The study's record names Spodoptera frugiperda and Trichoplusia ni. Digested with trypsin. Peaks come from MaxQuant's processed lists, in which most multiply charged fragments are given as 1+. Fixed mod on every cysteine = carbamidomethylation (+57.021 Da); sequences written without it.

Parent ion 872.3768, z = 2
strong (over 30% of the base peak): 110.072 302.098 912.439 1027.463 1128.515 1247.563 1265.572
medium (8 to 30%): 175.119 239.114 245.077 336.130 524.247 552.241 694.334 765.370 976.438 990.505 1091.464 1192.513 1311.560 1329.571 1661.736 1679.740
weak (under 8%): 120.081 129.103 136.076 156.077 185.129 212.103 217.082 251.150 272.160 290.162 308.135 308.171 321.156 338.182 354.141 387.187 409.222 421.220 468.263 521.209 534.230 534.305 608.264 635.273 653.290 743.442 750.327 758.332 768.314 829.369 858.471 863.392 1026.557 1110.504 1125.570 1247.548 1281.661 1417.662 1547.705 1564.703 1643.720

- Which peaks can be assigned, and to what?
  y1 (175.119); y2 (338.182); y5 (758.332); y6 (829.369); y7 (976.438); y8 (1091.464); y9 (1192.513); y10 (1329.571); b2 (245.077); b3 (302.098); b5 (552.241); b6 (653.290); b7 (768.314); y2-NH3 (321.156); y3-CH4SO (421.220); y4-CH4SO (534.305); y5-CH4SO (694.334); y6-CH4SO (765.370); y7-CH4SO (912.439); y8-CH4SO (1027.463); y9-CH4SO (1128.515); y10-CH4SO (1265.572); y10-H2O (1311.560); b5-H2O (534.230); b6-H2O (635.273); a2 (217.082); a5 (524.247); int. HT (239.114); int. LH (251.150); int. GLH (308.171); int. HTD-H2O (336.130); int. HTD (354.141); int. GLHT (409.222); imm H (110.072); imm F (120.081); imm Y (136.076)

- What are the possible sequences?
  DEGLHTDFACLM[Oxidation]YR (very strong, 99%)

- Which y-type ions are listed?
  y1, y2, y5, y6, y7, y8, y9 and y10.

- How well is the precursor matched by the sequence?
  Theoretical m/z 872.3769; mass error -0.1 ppm.

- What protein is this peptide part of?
  ribonucleoside-diphosphate reductase (SFRICE_000148, A0A2H1W8N5, Spodoptera frugiperda), residues 252 to 265; number of other genes with the same peptide: 1.

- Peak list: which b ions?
  b2, b3, b5, b6 and b7.